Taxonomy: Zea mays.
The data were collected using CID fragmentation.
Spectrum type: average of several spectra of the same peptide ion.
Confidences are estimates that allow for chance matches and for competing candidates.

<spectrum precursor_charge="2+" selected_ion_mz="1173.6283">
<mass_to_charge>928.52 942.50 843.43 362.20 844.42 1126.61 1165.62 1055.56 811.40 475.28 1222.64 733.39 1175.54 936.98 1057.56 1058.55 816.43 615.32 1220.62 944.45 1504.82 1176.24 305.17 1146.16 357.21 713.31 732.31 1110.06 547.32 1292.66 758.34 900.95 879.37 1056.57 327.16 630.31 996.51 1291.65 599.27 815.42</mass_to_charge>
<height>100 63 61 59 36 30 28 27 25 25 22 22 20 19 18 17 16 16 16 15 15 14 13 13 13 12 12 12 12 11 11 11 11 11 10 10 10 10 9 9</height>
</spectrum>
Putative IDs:
#1 IKDWSNVVLAYEPVWAIGTGK: 0.99
Modifications: none | Formula: C111H168N26O30 | Matched intensity: 58% | Bonds covered: 12 of 20 | Stretches of unproven order: I1-D3, W4-S5, N6-V7, P13-W15, T19-K21
Ion assignments:
305.17 y3
362.20 y4
475.28 y5
928.52 y9
1057.56 y10
1220.62 y11
1291.65 y12
357.21 b3
630.31 b5
843.43 b7
942.50 b8
1055.56 b9
1126.61 b10
900.95 b15^2
815.42 a7
1056.57 b9 M+1
1058.55 y10 M+1
1292.66 y12 M+1